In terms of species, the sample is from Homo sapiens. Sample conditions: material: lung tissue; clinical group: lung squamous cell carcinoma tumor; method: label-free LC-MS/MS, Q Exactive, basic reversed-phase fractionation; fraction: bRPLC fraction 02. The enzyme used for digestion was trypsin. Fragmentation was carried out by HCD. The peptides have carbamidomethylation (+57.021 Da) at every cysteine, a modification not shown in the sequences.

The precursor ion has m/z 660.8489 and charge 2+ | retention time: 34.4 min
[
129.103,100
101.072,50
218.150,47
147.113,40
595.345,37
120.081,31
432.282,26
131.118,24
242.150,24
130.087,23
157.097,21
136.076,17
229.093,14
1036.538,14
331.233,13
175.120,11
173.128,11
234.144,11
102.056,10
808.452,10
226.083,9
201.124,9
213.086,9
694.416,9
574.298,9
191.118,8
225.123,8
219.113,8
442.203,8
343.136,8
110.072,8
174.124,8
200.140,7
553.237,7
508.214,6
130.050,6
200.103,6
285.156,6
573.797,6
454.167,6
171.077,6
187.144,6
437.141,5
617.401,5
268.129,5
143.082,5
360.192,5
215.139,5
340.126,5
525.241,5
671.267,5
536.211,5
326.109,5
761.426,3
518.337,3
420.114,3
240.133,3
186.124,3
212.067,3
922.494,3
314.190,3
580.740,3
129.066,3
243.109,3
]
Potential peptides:
1. [+43.0058]-LQNNNVYTIAK [secure]
Mods: carbamylation on the N-terminus
Calculated monoisotopic mass: 1319.6834 Da
Bonds covered: 10 of 10
Protein: AP-2 complex subunit beta (AP2B1, P63010)
Marked peaks: 147.11: y1, 218.15: y2, 331.23: y3, 432.28: y4, 595.35: y5, 694.42: y6, 808.45: y7, 922.49: y8, 1036.54: y9, 157.10: b1, 285.16: b2, 130.09: y1-17, 200.14: y2-18, 201.12: y2-17, 573.80: y10-18^2, 268.13: b2-17, 129.10: a1, 187.14: TI-28 internal, 215.14: TI internal, 229.09: NN internal, 243.11: QN internal, 343.14: NNN internal, 442.20: NNNV internal, 101.07: immonium Q, 136.08: immonium Y